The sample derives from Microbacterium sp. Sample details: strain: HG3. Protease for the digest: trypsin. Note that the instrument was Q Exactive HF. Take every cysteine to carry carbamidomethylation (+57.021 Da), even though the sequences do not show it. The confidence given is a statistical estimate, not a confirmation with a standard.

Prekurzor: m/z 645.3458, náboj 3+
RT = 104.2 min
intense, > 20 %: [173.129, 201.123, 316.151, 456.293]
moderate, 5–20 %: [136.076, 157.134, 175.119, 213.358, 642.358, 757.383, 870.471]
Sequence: TVDVPPELAAALDADPALR 0.90
Modified residues: none; Molecular formula: C85H140N22O29; Precursor error: -0.0 ppm; Explained intensity: 88%; Backbone bonds with an ion: 7 of 18; Measured neutral mass: 1933.016 Da
Ion assignments:
173.13: a(2)
175.12: y(1)
201.12: b(2)
316.15: b(3)
456.29: y(4)
642.36: y(6)
757.38: y(7)
870.47: y(8)